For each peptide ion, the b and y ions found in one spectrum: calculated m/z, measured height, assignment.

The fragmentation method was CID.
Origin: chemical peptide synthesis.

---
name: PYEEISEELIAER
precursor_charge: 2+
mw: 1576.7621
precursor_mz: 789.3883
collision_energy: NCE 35
mzs: [261.123, 304.162, 375.199, 390.166, 430.230, 473.746, 488.283, 519.209, 530.288, 601.367, 632.293, 659.330, 719.325, 730.409, 740.862, 848.367, 859.452, 946.484, 977.410, 1059.568, 1090.494, 1188.611, 1203.578, 1274.615, 1317.653, 1403.658, 1480.717]
intensities: [11, 3, 18, 17, 2, 5, 28, 69, 2, 21, 32, 5, 11, 29, 5, 9, 24, 100, 14, 28, 21, 25, 18, 2, 28, 1, 4]
ion: ["b2", "y2", "y3", "b3", "y7++", "y8++", "y4", "b4", "y9++", "y5", "b5", "y11++", "b6", "y6", "y12++", "b7", "y7", "y8", "b8", "y9", "b9", "y10", "b10", "b11", "y11", "b12", "y12"]

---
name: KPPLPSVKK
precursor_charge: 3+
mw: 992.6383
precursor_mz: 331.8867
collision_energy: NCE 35
mzs: [147.113, 226.155, 279.684, 323.208, 374.276, 384.753, 424.274, 433.279, 436.292, 461.308, 558.361]
intensities: [8, 8, 60, 16, 8, 28, 32, 100, 32, 16, 20]
ion: ["y1", "b2", "y5++", "b3", "y3", "y7++", "b8++", "y8++", "b4", "y4", "y5"]

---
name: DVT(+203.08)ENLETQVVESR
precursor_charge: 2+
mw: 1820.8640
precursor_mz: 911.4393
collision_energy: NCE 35
mzs: [262.151, 391.194, 474.243, 490.262, 519.230, 587.807, 589.330, 648.272, 652.328, 717.389, 762.315, 804.392, 818.437, 853.926, 875.399, 947.479, 1004.442, 1060.563, 1105.490, 1174.606, 1303.649, 1332.617, 1431.685, 1560.728, 1647.760]
intensities: [20, 87, 1, 87, 1, 3, 61, 8, 36, 30, 2, 13, 98, 14, 16, 100, 3, 33, 5, 48, 22, 4, 6, 6, 12]
ion: ["y2", "y3", "y8++", "y4", "b3", "y10++", "y5", "b4", "y11++", "y6", "b5", "y12++", "y7", "y13++", "b6", "y8", "b7", "y9", "b8", "y10", "y11", "b10", "b11", "b12", "b13"]

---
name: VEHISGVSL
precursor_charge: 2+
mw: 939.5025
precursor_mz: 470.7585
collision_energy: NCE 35
mzs: [219.134, 361.695, 366.177, 375.224, 405.211, 462.256, 479.261, 566.293, 575.340, 623.315, 712.399, 722.383, 809.415]
intensities: [61, 2, 4, 2, 30, 36, 5, 7, 1, 3, 1, 100, 36]
ion: ["y2", "b7++", "b3", "y4", "b8++", "y5", "b4", "b5", "y6", "b6", "y7", "b7", "b8"]

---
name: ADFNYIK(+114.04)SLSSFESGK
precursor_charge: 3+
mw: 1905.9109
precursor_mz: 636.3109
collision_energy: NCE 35
mzs: [187.071, 291.166, 334.140, 371.174, 420.209, 427.716, 448.183, 471.232, 483.738, 527.254, 567.277, 583.796, 592.301, 611.246, 627.312, 648.843, 654.309, 670.828, 724.330, 730.375, 741.341, 744.362, 787.396, 808.883, 852.399, 854.425, 860.931, 880.910, 918.444, 941.457, 966.468, 1053.500, 1166.584]
intensities: [1, 5, 2, 3, 5, 3, 4, 10, 10, 5, 15, 22, 29, 32, 18, 23, 31, 4, 27, 18, 100, 2, 19, 4, 8, 6, 48, 3, 3, 14, 6, 4, 1]
ion: ["b2", "y3", "b3", "y7++", "y4", "y8++", "b4", "y9++", "b7++", "b8++", "y5", "b9++", "y10++", "b5", "b10++", "y11++", "y6", "b11++", "b6", "y12++", "y7", "b12++", "y13++", "b13++", "b14++", "y8", "y14++", "b15++", "y15++", "y9", "b7", "b8", "b9"]

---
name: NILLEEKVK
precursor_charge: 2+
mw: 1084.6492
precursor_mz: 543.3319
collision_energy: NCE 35
mzs: [228.134, 246.181, 341.218, 373.226, 374.276, 420.745, 429.768, 454.302, 470.279, 486.310, 503.319, 583.345, 632.361, 712.388, 745.445, 840.483, 858.529, 939.551]
intensities: [22, 4, 23, 2, 7, 4, 13, 9, 1, 9, 10, 3, 26, 5, 48, 10, 100, 17]
ion: ["b2", "y2", "b3", "y6++", "y3", "b7++", "y7++", "b4", "b8++", "y8++", "y4", "b5", "y5", "b6", "y6", "b7", "y7", "b8"]

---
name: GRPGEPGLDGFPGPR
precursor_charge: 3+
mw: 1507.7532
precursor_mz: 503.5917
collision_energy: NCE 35
mzs: [214.130, 287.161, 326.164, 329.193, 373.185, 382.706, 426.246, 429.727, 440.220, 468.730, 497.247, 542.265, 573.314, 590.791, 630.336, 648.323, 651.321, 745.363, 764.405, 1083.522]
intensities: [9, 1, 1, 3, 3, 49, 56, 2, 22, 8, 9, 100, 4, 3, 14, 3, 3, 20, 4, 3]
ion: ["b2", "y5++", "b7++", "y3", "y7++", "b8++", "y4", "y8++", "b9++", "b10++", "b5", "b11++", "y5", "b12++", "y6", "y13++", "b7", "y7", "b8", "b11"]

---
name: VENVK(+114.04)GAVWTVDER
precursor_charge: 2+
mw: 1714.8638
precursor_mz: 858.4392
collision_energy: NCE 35
mzs: [304.162, 343.161, 419.188, 442.230, 456.251, 488.248, 516.759, 518.257, 549.291, 619.305, 637.828, 649.349, 684.367, 687.362, 741.389, 744.384, 805.384, 808.905, 812.426, 904.452, 911.495, 975.489, 1032.511, 1097.574, 1198.621, 1274.649, 1297.690, 1373.717, 1412.717, 1487.760, 1541.759]
intensities: [26, 9, 14, 10, 6, 1, 3, 9, 7, 36, 8, 3, 32, 12, 5, 37, 78, 5, 15, 29, 39, 14, 100, 22, 6, 38, 14, 3, 16, 2, 3]
ion: ["y2", "b3", "y3", "b4", "b8++", "y8++", "y9++", "y4", "b9++", "y5", "y10++", "b11++", "b5", "y11++", "b6", "y12++", "y6", "y13++", "b7", "y7", "b8", "y8", "y9", "b9", "b10", "y10", "b11", "y11", "b12", "y12", "b13"]

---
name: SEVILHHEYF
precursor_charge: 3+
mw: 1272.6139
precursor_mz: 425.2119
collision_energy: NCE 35
mzs: [166.086, 217.082, 316.150, 329.150, 408.722, 473.243, 479.743, 529.277, 542.318, 554.775, 593.798]
intensities: [20, 14, 2, 8, 11, 10, 7, 100, 3, 54, 4]
ion: ["y1", "b2", "b3", "y2", "b7++", "b8++", "y7++", "y8++", "b5", "b9++", "y9++"]

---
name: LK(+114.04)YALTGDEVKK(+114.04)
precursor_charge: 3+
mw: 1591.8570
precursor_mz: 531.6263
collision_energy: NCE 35
mzs: [244.663, 261.156, 309.184, 352.211, 356.229, 366.698, 389.251, 395.209, 402.734, 431.245, 445.733, 488.319, 502.275, 519.293, 553.280, 590.330, 602.814, 617.362, 619.325, 666.862, 703.414, 732.389, 740.394, 789.410, 804.461, 861.483, 890.458, 976.510, 1105.552, 1204.621]
intensities: [8, 19, 4, 6, 19, 23, 60, 44, 31, 17, 69, 100, 21, 48, 15, 19, 8, 42, 29, 10, 79, 48, 96, 50, 29, 10, 12, 8, 4, 6]
ion: ["y3++", "y1", "y4++", "b5++", "b2", "y5++", "y2", "y6++", "b6++", "b7++", "y7++", "y3", "y8++", "b3", "b9++", "b4", "b10++", "y4", "y10++", "b11++", "b5", "y5", "y11++", "y6", "b6", "b7", "y7", "b8", "b9", "b10"]

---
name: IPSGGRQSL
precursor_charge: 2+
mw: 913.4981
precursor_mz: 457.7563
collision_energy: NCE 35
mzs: [211.144, 298.176, 352.688, 392.209, 401.214, 617.337, 704.369, 801.421]
intensities: [4, 1, 3, 8, 100, 3, 14, 5]
ion: ["b2", "b3", "y7++", "b8++", "y8++", "y6", "y7", "y8"]

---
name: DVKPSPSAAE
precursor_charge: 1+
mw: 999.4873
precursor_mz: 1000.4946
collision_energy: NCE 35
mzs: [440.250, 474.219, 527.282, 561.251, 658.304, 711.367, 782.404, 786.399, 853.441, 885.468]
intensities: [7, 36, 8, 4, 94, 2, 11, 36, 28, 100]
ion: ["b4", "y5", "b5", "y6", "y7", "b7", "b8", "y8", "b9", "y9"]

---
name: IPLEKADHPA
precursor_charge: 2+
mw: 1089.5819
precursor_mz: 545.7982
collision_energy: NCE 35
mzs: [187.108, 211.144, 324.167, 439.194, 440.730, 452.748, 453.271, 489.256, 501.274, 510.231, 581.366, 638.326, 652.403, 767.368, 880.452, 904.489, 977.505]
intensities: [19, 4, 6, 2, 10, 4, 7, 100, 8, 13, 4, 8, 2, 16, 10, 32, 2]
ion: ["y2", "b2", "y3", "y4", "y8++", "b8++", "b4", "y9++", "b9++", "y5", "b5", "y6", "b6", "y7", "y8", "b8", "y9"]